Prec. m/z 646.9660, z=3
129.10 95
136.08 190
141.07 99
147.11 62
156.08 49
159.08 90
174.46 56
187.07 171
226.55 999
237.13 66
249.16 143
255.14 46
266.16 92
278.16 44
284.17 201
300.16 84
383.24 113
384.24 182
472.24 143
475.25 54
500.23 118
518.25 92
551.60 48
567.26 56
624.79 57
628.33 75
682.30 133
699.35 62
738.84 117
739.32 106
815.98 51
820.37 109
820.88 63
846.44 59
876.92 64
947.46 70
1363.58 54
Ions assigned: y1 +K = 147.11, y6 = 699.35, y8 +TF = 947.46, y10++ +GE = 567.26, y11++ +D = 624.79, y12 +D = 1363.58, y12++ = 682.30, y13++ +L = 738.84, y14++ +Y = 820.37, y15++ +L = 876.92, b2 +GE = 187.07, b3 +L = 300.16, y1-H2O = 129.10, a2 = 159.08, Y immonium = 136.08
Top candidate: GELYLDDGETFSHRDGK (prob. 99%)
Modifications: none
Elemental formula: C83H123N23O31
Monoisotopic mass: 1937.8755 Da
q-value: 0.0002
Observed mass: 1937.876 Da
Order not shown by the fragments: G1-E2, G8-E9, T10-F11, S12-G16

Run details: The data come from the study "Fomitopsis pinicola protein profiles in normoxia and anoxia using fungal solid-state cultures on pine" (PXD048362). The sample derives from Fomitopsis pinicola. Cleavage enzyme: trypsin. Mass spectrometer used: Orbitrap Exploris 480.